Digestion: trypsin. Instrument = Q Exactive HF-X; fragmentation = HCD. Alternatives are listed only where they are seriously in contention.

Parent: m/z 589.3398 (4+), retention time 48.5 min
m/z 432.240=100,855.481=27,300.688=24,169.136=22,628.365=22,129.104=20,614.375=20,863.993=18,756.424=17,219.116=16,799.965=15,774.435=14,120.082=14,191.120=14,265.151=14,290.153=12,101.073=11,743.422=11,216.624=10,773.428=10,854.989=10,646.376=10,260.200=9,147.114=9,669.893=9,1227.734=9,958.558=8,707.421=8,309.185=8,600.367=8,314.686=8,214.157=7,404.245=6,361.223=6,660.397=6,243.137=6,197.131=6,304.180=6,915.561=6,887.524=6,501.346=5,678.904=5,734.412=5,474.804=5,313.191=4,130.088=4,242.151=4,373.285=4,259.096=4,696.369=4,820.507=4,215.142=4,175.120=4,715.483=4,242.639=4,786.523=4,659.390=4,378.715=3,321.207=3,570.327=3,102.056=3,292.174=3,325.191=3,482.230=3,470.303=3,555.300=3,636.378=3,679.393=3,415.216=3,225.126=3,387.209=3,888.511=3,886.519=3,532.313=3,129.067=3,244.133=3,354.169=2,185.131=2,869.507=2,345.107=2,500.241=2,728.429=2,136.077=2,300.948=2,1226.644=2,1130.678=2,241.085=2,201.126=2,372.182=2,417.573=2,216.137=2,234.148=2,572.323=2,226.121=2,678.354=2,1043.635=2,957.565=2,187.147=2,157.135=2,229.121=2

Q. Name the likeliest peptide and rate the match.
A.
1. RFQPVQIEEPSKEATIQILK | near certain

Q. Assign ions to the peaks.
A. {"immonium Q": 101.073, "immonium E": 102.056, "immonium F": 120.082, "y1-H2O+": 129.104, "y1-NH3+": 130.088, "y1+": 147.114, "PV-CO internal": 169.136, "y3++": 187.147, "PV internal": 197.131, "QI-CO internal": 214.157, "TI internal": 215.142, "SK internal": 216.137, "b3++": 216.624, "IE-H2O internal": 225.126, "QP internal": 226.121, "EE-H2O internal": 241.085, "QI internal": 242.151, "IE internal": 243.137, "EE internal": 259.096, "y2+": 260.200, "b4++": 265.151, "b2+": 304.180, "PSK internal": 313.191, "b5++": 314.686, "QPV internal": 325.191, "IEE-H2O internal": 354.169, "IEE internal": 372.182, "y3+": 373.285, "b6++": 378.715, "a3+": 404.245, "b3-NH3+": 415.216, "b3+": 432.240, "QIEE internal": 500.241, "y4+": 501.346, "b9-H2O++": 555.300, "a5+": 600.367, "y11++": 614.375, "b5+": 628.365, "y12-H2O++": 669.893, "y12++": 678.904, "PVQIEE internal": 696.369, "y6+": 715.483, "a6+": 728.429, "y13-H2O++": 734.412, "y13++": 743.422, "b6+": 756.424, "y7+": 786.523, "y14++": 799.965, "y15-H2O++": 854.989, "y15-NH3++": 855.481, "y15++": 863.993, "b7+": 869.507, "y8+": 915.561, "y10+": 1130.678, "y11+": 1227.734}
Probably mixed in: AFALNGTNLVR [z=2] - y1+ 175.120, b2+ 219.116, b3+ 290.153, y6+ 659.390, y8+ 886.519, y9+ 957.565